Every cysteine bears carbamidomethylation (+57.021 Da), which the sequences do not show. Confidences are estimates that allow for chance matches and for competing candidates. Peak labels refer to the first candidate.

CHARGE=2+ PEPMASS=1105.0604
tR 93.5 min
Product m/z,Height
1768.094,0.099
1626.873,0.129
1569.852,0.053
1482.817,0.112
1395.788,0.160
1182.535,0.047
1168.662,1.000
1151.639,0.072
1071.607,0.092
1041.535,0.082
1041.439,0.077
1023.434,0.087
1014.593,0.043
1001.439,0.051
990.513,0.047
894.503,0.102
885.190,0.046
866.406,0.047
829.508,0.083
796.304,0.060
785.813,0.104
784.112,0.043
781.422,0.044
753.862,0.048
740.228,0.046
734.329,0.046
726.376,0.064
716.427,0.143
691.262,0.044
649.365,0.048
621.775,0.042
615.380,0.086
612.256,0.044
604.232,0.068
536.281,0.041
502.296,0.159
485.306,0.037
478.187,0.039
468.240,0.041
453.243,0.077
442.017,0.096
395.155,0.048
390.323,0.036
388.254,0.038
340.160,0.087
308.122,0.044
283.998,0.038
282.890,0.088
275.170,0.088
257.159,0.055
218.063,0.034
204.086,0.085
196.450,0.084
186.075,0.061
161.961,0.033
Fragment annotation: 275.170 is y2, 388.254 is y3, 502.296 is y4, 615.380 is y5, 716.427 is y6, 829.508 is y7, 1014.593 is y9, 1071.607 is y10, 1168.662 is y11, 1395.788 is y14, 1482.817 is y15, 1569.852 is y16, 1626.873 is y17, 308.122 is b3, 395.155 is b4, 1041.439 is b12, 257.159 is y2-H2O, 1151.639 is y11-NH3, 796.304 is b9-H2O, 1023.434 is b12-H2O, 340.160 is internal-PGGQ, 453.243 is internal-PGGQI
Matches:
  SGYSSTGSSGGLPGGQITLNIQK (almost certain)
Mods: none
Molecular formula: C93H153N27O35
Theoretical neutral mass: 2208.1022 Da
Error: +1.8 ppm
Bond coverage: 15 of 22
From protein: E3 ubiquitin protein ligase (RNF40, A0A671W5H6)
Stretches of unproven order: S1-Y3, S5-T6, G10-L12, G15-Q16, Q22-K23

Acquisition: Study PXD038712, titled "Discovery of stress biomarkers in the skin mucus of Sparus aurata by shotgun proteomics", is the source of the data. The analysed material came from Sparus aurata. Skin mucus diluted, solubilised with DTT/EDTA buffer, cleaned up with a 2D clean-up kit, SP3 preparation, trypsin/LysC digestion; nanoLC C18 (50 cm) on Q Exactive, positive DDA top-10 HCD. Conditions of this sample: material: skin mucus; treatment: hypoxia. Proteins were digested with trypsin. The mass spectrometer was Q Exactive.